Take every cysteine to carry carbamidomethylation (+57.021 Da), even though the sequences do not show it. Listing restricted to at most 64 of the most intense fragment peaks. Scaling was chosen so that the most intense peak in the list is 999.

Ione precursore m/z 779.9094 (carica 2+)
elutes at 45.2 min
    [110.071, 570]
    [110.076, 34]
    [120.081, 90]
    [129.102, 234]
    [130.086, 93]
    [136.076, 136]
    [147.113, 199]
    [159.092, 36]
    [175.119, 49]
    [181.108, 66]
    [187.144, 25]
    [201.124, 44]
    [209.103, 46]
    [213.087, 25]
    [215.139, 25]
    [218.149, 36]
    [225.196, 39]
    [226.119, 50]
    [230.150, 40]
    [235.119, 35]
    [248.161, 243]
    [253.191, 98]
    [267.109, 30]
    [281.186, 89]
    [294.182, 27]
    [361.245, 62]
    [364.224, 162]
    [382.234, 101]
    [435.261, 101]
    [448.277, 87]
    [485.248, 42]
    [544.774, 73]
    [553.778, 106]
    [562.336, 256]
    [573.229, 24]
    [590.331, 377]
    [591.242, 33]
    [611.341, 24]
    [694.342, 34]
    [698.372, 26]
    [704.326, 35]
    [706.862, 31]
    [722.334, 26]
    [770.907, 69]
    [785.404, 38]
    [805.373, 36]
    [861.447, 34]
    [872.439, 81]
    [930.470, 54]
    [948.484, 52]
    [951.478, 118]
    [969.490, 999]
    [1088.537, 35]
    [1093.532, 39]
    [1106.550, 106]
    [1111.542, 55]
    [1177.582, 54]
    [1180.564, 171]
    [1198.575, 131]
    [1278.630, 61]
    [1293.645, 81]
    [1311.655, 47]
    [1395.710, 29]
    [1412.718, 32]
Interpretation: KTFSLYAHYSLTK 0.90
Elemental formula: C74H111N17O20
Bond coverage: 6 of 12
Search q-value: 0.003
Neutral mass: 1557.804 Da
Peptide ends: one end was not made by the enzyme
Ions assigned:
- Imm-H, 110.071
- Imm-F, 120.081
- y1-H2O, 129.102
- y1-NH3, 130.086
- Imm-Y, 136.076
- y1, 147.113
- b2, 230.150
- y2, 248.161
- y3, 361.245
- y4, 448.277
- internal-LYAH, 485.248
- y5, 611.341
- b12++, 706.862
- precursor-H2O++, 770.907
- b8-H2O, 930.470
- b8, 948.484
- b9-H2O, 1093.532
- b9, 1111.542
- b10-H2O, 1180.564
- b10, 1198.575
- b11-H2O, 1293.645
- b11, 1311.655
- b12-NH3, 1395.710
- b12, 1412.718

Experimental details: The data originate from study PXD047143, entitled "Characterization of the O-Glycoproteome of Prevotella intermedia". Sample source (organism): Prevotella intermedia ATCC 25611 = DSM 20706. Conditions of this sample: strain: ATCC 25611. The proteins had been digested by trypsin. The spectra were recorded on Orbitrap Fusion Lumos.